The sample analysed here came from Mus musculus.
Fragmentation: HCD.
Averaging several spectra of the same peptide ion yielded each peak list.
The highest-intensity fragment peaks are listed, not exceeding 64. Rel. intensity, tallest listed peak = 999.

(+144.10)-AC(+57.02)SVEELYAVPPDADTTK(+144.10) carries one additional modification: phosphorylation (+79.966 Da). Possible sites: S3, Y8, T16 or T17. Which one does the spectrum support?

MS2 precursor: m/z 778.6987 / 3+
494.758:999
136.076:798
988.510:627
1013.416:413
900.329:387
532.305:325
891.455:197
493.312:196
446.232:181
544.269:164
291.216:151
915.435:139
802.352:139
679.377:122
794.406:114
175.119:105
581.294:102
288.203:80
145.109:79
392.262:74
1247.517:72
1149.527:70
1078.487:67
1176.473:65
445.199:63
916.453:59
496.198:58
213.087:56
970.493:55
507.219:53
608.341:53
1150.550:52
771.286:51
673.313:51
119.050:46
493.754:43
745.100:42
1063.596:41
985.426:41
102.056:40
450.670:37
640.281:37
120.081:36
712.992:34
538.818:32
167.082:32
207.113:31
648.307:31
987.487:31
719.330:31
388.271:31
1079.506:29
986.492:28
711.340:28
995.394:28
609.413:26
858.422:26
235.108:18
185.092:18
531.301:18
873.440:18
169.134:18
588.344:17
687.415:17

For b5 at 771.286, b6 at 900.329 and b7 at 1013.416, S3 gives a match and placement on Y8 gives none. y8++ at 494.758, y8 at 988.510 and b7 at 1013.416 will fit S3 but will not fit T16. Evidence: y8++ at 494.758, y8 at 988.510 and b7 at 1013.416. Fits S3. Does not fit T17. Site: S3. Peptide: (+144.10)-AC(+57.02)S(+79.97)VEELYAVPPDADTTK(+144.10).

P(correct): 99%
Explained peaks:
291.216	y1
392.262	y2
493.312	y3
608.341	y4
679.377	y5
794.406	y6
891.455	y7
446.232	y7++
988.510	y8
494.758	y8++
771.286	b5
900.329	b6
1013.416	b7
1176.473	b8
1247.517	b9
873.440	y7-H2O
970.493	y8-H2O
445.199	b3-H3PO4
544.269	b4-H3PO4
673.313	b5-H3PO4
802.352	b6-H3PO4
915.435	b7-H3PO4
985.426	a7
185.092	internal-PD-CO
207.113	internal-YA-CO
213.087	internal-PD
235.108	internal-YA
496.198	internal-PPDAD
102.056	E immonium
136.076	Y immonium
145.109	tag ion
916.453	b7-H3PO4 iso1